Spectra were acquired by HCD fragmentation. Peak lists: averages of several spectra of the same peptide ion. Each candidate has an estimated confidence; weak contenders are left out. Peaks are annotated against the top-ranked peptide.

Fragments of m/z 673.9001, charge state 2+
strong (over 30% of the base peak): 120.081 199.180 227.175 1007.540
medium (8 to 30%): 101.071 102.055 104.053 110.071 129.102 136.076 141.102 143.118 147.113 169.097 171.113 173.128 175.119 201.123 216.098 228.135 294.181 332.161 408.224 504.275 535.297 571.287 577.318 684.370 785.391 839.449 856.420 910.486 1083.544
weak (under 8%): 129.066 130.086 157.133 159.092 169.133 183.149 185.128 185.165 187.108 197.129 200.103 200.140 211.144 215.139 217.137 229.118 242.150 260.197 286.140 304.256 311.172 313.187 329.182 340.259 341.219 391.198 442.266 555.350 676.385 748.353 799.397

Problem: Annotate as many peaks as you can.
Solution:
147.113 y1
260.197 y2
577.318 y5
676.385 y6
839.449 y7
910.486 y8
1007.540 y9
504.275 y9^2+
227.175 b2
340.259 b3
129.102 y1-H2O
130.086 y1-NH3
199.180 a2
332.161 int. PAY
102.055 imm(E)
136.076 imm(Y)

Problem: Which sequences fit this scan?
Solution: ILLPAYVTSELK (prob. 0.99)